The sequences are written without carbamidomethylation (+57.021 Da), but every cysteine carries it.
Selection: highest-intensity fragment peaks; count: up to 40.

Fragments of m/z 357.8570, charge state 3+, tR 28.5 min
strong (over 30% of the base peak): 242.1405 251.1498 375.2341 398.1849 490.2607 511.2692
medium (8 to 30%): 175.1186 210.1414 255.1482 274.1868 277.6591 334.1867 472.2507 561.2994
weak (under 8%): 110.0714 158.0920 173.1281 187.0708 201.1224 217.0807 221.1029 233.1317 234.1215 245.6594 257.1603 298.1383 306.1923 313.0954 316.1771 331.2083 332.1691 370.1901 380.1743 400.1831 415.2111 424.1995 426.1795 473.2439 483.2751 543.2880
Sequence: LHM[+15.9949]IADTVR - high, 99%
Modified residues: oxidation on M3; Calculated monoisotopic mass: 1070.5543 Da; Error: -4.7 ppm; Intensity explained: 70%; Backbone bonds with an ion: 7 of 8; Protein: Rap guanine nucleotide exchange factor 5 (RAPGEF5, Q92565); Measured neutral mass: 1070.549 Da; Order not fixed by the main ion series: L1-H2
Peak assignments:
110.0714 imm. H
158.0920 y1-NH3
173.1281 internal-TV-CO
175.1186 y1
187.0708 internal-AD
201.1224 internal-TV
217.0807 internal-DT
251.1498 b2
257.1603 y2-NH3
274.1868 y2
334.1867 b3-CH4SO
370.1901 a3
375.2341 y3
380.1743 b3-H2O
398.1849 b3
472.2507 y4-H2O
483.2751 a4
490.2607 y4
511.2692 b4
543.2880 y5-H2O
561.2994 y5

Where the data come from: The sample was prepared from Homo sapiens. Digest: trypsin. MS/MS fragmentation: HCD.